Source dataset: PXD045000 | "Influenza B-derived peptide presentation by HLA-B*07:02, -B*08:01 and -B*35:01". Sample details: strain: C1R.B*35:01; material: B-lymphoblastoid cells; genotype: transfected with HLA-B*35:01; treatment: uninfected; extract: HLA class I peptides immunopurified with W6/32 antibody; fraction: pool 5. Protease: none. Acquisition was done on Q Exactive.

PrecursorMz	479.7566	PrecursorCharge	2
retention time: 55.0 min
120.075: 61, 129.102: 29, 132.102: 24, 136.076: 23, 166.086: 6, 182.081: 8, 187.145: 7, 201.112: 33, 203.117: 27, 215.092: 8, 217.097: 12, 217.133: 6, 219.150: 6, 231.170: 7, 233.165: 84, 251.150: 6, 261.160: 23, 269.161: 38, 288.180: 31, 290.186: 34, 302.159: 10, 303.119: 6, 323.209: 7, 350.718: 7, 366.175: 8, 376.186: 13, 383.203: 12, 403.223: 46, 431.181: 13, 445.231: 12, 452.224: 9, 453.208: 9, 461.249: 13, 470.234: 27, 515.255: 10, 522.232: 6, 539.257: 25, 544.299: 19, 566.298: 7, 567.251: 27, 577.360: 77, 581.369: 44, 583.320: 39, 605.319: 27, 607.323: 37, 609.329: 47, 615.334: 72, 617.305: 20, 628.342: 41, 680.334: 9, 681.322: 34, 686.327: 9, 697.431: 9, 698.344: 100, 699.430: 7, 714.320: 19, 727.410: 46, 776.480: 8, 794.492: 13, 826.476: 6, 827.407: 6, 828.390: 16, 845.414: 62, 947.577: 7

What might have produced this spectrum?
IFDLSNHL
Posterior probability: 0.99

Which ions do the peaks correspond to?
132.10 -> y1; 233.17 -> a2; 251.15 -> y2-H2O; 261.16 -> b2; 269.16 -> y2; 366.18 -> y3-NH3; 376.19 -> b3; 383.20 -> y3; 452.22 -> y4-H2O; 453.21 -> y4-NH3; 470.23 -> y4; 566.30 -> y5-NH3; 583.32 -> y5; 680.33 -> y6-H2O; 681.32 -> y6-NH3; 698.34 -> y6; 827.41 -> b7; 828.39 -> y7-NH3; 845.41 -> y7

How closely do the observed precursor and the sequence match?
The mass error is +6.9 ppm, as the calculated m/z is 479.7533.

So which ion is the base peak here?
m/z 698.344, ion y6, the last 6 residues (DLSNHL), charge 1+.

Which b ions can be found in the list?
b2, b3 and b7.